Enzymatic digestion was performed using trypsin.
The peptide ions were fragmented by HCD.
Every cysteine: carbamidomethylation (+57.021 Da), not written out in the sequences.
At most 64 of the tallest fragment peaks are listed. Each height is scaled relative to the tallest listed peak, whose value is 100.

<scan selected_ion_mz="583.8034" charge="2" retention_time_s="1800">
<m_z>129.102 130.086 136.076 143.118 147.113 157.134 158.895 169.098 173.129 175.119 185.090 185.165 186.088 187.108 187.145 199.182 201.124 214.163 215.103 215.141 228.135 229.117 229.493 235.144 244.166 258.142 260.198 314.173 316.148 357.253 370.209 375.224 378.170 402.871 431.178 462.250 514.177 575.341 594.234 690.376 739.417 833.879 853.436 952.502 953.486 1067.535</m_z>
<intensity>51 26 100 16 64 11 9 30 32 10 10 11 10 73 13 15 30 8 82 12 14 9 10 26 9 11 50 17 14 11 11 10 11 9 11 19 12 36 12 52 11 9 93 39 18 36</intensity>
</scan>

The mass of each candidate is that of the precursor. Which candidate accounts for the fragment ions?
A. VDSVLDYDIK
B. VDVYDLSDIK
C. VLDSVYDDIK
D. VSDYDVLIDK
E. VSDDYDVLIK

Option: B; peptide: VDVYDLSDIK. Count of matched b and y ions: 6 for A, 11 for B, 4 for C, 4 for D and 4 for E.

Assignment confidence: very high, 99%
Interpreted peaks: 136.08 [imm(Y)]; 853.44 [y7]; 215.10 [b2]; 187.11 [a2]; 147.11 [y1]; 690.38 [y6]; 129.10 [y1-H2O]; 260.20 [y2]; 952.50 [y8]; 1067.54 [y9]; 575.34 [y5]; 173.13 [int(LS-CO)]; 201.12 [int(LS)]; 130.09 [y1-NH3]; 462.25 [y4]; 314.17 [b3]; 378.17 [int(DVY)]; 431.18 [int(DLSD)]; 375.22 [y3]; 229.12 [int(DL)]